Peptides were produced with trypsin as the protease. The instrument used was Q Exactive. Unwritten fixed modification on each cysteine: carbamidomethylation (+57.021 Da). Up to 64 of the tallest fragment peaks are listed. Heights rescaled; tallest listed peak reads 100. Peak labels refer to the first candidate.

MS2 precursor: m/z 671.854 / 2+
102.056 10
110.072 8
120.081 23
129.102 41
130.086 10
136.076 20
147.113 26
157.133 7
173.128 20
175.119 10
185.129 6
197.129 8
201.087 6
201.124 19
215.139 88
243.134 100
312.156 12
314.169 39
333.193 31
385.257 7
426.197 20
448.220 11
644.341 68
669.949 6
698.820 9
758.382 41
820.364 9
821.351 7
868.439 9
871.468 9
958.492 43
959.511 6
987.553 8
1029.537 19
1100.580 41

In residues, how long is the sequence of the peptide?
12 residues long.

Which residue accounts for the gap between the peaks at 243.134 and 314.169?
Here the gap is 71.035, a match for alanine (A) with its residue mass of 71.037.

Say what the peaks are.
102.056: E immonium, 129.102: y1-H2O, 130.086: y1-NH3, 147.113: y1, 173.128: int SI-CO, 197.129: int PV, 201.087: int EA, 201.124: int SI, 215.139: a2, 243.134: b2, 312.156: int PVD, 314.169: b3, 333.193: y2, 426.197: int NPVD, 448.220: y3, 644.341: y5, 758.382: y6, 871.468: y7, 958.492: y8, 1029.537: y9, 1100.580: y10

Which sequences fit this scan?
- LEAASINPVDWK [confident]